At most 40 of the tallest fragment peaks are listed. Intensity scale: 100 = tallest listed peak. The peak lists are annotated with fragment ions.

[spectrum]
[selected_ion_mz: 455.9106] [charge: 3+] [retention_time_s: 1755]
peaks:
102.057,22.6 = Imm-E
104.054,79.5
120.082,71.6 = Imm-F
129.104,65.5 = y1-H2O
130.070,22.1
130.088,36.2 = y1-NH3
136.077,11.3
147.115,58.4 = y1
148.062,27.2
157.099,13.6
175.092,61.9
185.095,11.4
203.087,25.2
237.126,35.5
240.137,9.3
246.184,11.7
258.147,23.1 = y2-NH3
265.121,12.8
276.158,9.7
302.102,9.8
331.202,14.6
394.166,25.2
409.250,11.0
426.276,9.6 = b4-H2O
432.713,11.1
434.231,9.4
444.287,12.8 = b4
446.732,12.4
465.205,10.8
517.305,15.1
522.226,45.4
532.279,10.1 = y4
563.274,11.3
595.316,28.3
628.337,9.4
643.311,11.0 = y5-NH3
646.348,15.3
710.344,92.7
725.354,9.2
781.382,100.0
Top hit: KLTTFDQEQQK (prob. 0.90)
PTMs: none; Monoisotopic mass: 1364.6936 Da; Error: +12.0 ppm; Share of listed intensity explained: 30%; Backbone bonds with an ion: 3 of 10; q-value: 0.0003; Residues the ladder does not order: K1-T4, F5-Q7, E8-Q10

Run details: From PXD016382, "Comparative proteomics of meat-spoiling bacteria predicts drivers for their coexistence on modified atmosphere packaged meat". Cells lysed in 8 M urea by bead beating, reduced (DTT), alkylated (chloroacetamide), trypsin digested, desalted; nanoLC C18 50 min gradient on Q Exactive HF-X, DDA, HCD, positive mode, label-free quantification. Sample conditions: material: bacterial cells; medium: meat simulation medium; time: exponential growth phase. Cleaved with trypsin. Spectra from Q Exactive HF-X, fragmentation method HCD.